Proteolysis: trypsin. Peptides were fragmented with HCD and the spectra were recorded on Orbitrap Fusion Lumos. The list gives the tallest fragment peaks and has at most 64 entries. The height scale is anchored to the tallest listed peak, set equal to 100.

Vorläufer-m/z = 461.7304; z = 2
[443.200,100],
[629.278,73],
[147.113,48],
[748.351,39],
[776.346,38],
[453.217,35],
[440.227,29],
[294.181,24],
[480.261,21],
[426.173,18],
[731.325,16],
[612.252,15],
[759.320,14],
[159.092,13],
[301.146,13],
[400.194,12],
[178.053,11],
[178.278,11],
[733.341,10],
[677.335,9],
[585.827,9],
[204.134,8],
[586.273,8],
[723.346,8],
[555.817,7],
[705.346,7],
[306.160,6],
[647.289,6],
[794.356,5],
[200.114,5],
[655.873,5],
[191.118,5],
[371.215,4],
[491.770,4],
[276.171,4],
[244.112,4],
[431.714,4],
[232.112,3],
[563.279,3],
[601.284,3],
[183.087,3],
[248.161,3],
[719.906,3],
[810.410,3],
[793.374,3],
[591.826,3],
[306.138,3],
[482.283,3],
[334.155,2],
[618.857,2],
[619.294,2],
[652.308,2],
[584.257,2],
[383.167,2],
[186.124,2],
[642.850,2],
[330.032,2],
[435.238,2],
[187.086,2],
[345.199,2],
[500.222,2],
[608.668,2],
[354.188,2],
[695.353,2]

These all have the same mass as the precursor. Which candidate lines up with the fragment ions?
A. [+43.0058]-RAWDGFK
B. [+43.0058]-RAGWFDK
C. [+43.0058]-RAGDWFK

C

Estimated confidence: 90%
Annotation: y1 at 147.11; imm W at 159.09; b1 at 200.11; y2-H2O at 276.17; y2 at 294.18; b5-H2O 2+ at 306.14; internal WF-CO at 306.16; internal WF at 334.16; b4-NH3 at 426.17; b4 at 443.20; precursor-NH3 2+ at 453.22; y3 at 480.26; a5 at 601.28; b5-NH3 at 612.25; b5 at 629.28; y5 at 652.31; y6 at 723.35; a6 at 748.35; b6-NH3 at 759.32; b6 at 776.35